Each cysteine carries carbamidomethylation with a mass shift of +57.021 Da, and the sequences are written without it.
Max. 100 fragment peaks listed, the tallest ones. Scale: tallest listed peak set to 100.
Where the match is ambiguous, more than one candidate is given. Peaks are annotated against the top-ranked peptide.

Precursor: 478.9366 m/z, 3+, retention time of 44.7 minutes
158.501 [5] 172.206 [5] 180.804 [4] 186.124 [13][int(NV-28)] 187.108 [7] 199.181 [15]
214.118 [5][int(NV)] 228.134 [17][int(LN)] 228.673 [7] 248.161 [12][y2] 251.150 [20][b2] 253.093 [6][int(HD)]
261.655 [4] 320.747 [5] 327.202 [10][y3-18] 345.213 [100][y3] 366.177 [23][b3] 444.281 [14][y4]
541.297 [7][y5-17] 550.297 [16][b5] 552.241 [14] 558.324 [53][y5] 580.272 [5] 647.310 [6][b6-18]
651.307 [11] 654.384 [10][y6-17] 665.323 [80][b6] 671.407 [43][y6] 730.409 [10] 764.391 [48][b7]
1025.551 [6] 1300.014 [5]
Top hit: LHDLADVLNVPTK
Estimated probability: 0.99
Mods: none; Molecular formula: C64H107N17O20; Calculated monoisotopic mass: 1433.7878 Da; Backbone bonds with an ion: 9 of 12; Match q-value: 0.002; Specificity: one end was not made by the enzyme

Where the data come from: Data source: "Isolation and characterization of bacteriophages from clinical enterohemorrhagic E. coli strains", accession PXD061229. The sample: organism: Escherichia phage; strain: phi296; material: CsCl-purified phage particles; shiga toxin gene: absent. For digestion, trypsin was used. The peptide ions were fragmented by HCD; the mass spectrometer was Orbitrap Fusion Lumos.